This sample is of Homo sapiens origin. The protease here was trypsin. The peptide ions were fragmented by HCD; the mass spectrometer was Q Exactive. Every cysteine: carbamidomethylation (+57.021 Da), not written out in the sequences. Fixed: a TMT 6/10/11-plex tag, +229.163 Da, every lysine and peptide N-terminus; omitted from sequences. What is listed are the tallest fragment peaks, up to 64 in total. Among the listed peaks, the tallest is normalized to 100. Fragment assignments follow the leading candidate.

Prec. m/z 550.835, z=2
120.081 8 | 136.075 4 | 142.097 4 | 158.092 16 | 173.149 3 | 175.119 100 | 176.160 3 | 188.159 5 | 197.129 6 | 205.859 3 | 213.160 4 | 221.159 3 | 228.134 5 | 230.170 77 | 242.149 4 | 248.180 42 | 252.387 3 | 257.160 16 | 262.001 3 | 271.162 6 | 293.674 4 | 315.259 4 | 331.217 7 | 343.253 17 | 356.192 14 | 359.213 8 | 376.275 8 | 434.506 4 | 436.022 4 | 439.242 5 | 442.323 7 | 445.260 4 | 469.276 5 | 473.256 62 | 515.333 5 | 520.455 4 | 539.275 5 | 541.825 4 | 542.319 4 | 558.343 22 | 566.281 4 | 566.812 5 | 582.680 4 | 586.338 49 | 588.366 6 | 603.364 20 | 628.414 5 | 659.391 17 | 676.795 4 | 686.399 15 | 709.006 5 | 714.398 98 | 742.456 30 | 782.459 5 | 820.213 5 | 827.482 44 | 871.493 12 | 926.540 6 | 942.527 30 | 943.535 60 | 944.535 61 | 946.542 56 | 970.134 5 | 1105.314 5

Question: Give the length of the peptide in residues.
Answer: 7 amino acid residues.

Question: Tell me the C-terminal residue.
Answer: That is arginine (R).

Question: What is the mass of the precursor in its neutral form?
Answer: First m/z − 1.00728, then × 2: 1099.655 Da.

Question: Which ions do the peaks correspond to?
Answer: y1 = 175.119; y4 = 515.333; y5 = 628.414; y6 = 742.456; b1 = 359.213; b2 = 473.256; b3 = 586.338; b4 = 714.398; b5 = 827.482; y1-NH3 = 158.092; y2-NH3 = 257.160; a1 = 331.217; a2 = 445.260; a3 = 558.343; a4 = 686.399; parent-H2O²⁺ = 541.825; parent-NH3²⁺ = 542.319; int(LV) = 213.160; int(NL) = 228.134; int(LQ) = 242.149; int(NLQ) = 356.192; int(NLQL) = 469.276; tag ion = 230.170

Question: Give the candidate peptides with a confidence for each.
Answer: ENLQLVR [secure, 99%]

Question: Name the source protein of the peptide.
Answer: Ras and Rab interactor 2 (RIN2, Q8WYP3), residues 626 to 632.

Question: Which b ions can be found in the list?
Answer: b1, b2, b3, b4 and b5.

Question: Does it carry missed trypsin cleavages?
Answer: Count: 0.